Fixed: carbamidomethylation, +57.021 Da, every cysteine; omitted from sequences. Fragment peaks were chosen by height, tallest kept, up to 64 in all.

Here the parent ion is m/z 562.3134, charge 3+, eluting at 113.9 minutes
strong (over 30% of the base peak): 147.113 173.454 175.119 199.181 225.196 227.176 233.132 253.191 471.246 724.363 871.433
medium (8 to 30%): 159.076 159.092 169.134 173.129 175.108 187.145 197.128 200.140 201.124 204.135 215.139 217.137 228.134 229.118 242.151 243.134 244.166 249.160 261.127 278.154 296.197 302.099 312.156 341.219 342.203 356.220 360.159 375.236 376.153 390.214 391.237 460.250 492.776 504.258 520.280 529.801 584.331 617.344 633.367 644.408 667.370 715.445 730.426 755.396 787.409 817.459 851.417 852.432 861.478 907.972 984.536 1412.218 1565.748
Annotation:
* 147.113 = y1
* 204.135 = y2
* 390.214 = y3
* 504.258 = y4
* 617.344 = y5
* 730.426 = y6
* 817.459 = y7
* 227.176 = b2
* 755.396 = b7
* 199.181 = a2
* 159.092 = immonium W
Best hit: ILLDGENLSIINWGK
Estimated confidence: 0.98
PTMs: none | Formula: C77H125N19O23 | Precursor mass error: -0.7 ppm | Backbone bonds with an ion: 9 of 14 | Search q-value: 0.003 | From protein: DNA-binding protein HU (hup, D5RDR6) | Neutral mass: 1683.918 Da | Residues whose order the peaks leave open: L3-N7

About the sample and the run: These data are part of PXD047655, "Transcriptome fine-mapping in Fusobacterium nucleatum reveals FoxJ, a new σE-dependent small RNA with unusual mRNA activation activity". Species: Fusobacterium nucleatum subsp. nucleatum ATCC 23726. Experimental condition: strain: ATCC 23726; material: cells; genome: NZ_CP028109.1. Protein cleavage by trypsin. Instrument and fragmentation method: Orbitrap Fusion, HCD.